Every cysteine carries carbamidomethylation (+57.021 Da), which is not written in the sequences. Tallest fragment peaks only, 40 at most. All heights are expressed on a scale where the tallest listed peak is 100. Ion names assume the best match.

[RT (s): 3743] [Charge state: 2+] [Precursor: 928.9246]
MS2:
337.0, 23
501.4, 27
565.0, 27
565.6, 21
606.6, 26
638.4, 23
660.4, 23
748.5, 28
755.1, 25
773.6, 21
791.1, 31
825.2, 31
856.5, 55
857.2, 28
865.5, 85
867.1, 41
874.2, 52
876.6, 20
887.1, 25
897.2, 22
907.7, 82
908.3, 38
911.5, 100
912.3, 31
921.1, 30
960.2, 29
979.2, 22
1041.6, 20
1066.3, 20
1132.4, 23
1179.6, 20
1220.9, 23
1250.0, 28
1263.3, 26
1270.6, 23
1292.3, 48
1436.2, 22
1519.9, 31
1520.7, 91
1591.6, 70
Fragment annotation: y3 +ACS (337.0), y5 +DI (565.0), y7 +LL (791.1), y13 (1436.2), b8 (979.2), b9 +S (1066.3), b10 +L (1179.6), b11 +L (1292.3), b13 +DI (1520.7), b14 +A (1591.6)
Match: FICTN[Deamidated]LDNSLLDIACS [fairly confident, 90%] or FICTNLDN[Deamidated]SLLDIACS [doubtful, 5%]
Formula: C78H125N19O29S2
Precursor error: +0.8 ppm
Explained intensity: 27%
Bond coverage: 7 of 15
Stretches of unproven order: F1-C3, T4-N8, D12-I13, C15-S16

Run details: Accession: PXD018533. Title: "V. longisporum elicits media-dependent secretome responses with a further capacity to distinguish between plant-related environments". Taxon: Verticillium longisporum. Digestion of the proteins employed trypsin. The mass spectrometer used was LTQ Orbitrap Velos, with CID as the fragmentation method. The fragment scans are low resolution (about ±0.5 m/z).